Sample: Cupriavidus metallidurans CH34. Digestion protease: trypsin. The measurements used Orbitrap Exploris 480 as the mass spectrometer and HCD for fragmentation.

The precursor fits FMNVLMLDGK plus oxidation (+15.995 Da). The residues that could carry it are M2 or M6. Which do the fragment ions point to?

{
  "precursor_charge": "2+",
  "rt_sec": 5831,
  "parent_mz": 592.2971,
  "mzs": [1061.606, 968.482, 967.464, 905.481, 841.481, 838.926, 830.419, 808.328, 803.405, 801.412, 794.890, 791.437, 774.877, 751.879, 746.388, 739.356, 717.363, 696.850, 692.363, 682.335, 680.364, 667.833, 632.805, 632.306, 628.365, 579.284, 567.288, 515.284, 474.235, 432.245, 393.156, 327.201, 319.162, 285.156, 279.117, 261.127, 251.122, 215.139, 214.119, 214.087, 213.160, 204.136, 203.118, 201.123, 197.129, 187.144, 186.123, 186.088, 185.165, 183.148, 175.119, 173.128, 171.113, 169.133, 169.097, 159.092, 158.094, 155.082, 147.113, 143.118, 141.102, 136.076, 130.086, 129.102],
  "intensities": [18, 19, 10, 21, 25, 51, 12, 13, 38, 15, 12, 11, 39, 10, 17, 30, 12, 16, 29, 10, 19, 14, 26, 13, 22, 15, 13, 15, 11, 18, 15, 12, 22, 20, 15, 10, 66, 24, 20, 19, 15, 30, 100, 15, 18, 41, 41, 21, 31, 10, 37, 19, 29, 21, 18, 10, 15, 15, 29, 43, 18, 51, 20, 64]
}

The observation of b2 at 279.117, y6 at 692.363 and y8 at 905.481 is consistent with M6 and inconsistent with M2. The site turns out to be M6: FMNVLM(ox)LDGK.

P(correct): 99%
Marked peaks: 129.102 = y1-H2O, 130.086 = y1-NH3, 147.113 = y1, 186.123 = y2-H2O, 204.136 = y2, 251.122 = a2, 279.117 = b2, 319.162 = y3, 393.156 = b3, 432.245 = y4, 515.284 = y5-CH4SO, 579.284 = y5, 628.365 = y6-CH4SO, 692.363 = y6, 791.437 = y7, 841.481 = y8-CH4SO, 905.481 = y8